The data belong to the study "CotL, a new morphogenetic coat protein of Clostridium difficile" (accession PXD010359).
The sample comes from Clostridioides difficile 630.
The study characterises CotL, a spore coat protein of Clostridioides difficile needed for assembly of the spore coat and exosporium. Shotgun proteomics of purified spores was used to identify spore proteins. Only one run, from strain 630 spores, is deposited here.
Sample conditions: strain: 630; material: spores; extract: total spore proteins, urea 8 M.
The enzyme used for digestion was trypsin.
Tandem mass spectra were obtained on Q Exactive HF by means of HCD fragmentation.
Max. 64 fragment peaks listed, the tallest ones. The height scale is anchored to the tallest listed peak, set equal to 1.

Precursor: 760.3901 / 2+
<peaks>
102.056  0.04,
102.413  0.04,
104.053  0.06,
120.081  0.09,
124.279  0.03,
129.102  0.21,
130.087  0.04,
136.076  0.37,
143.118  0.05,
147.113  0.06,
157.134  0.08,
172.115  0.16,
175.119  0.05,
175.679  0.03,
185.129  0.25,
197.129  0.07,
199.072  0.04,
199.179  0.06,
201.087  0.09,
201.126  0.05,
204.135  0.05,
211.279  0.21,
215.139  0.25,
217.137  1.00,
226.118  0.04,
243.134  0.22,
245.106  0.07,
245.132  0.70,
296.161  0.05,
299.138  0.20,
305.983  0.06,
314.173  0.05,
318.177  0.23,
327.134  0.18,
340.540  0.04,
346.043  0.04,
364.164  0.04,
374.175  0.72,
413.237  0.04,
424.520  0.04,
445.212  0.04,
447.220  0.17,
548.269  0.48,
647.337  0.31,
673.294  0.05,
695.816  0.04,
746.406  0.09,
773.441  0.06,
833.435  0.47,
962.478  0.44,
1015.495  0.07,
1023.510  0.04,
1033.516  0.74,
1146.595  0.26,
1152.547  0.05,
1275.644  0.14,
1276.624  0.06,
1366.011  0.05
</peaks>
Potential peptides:
1. MLEIAESVVTEGGGK (0.99)
Monoisotopic mass: 1518.7600 Da; Precursor mass error: +3.7 ppm; Matched intensity: 75%; Bonds covered: 12 of 14; From protein: Stage V sporulation protein D (Sporulation-specific penicillin-binding protein) (spoVD, Q182Z0)
Fragment ions: 217.137 a2; 1033.516 y11; 374.175 b3; 245.132 b2; 548.269 y6; 833.435 y9; 962.478 y10; 647.337 y7; 1146.595 y12; 185.129 internal IA; 215.139 internal LE-CO; 318.177 y4; 243.134 internal LE; 129.102 y1-H2O; 447.220 y5; 1275.644 y13; 201.087 internal AE; 746.406 y8; 157.134 internal IA-CO; 104.053 Imm-M; 147.113 y1; 296.161 internal EIA-H2O; 314.173 internal EIA; 204.135 y2; 130.087 y1-NH3; 102.056 Imm-E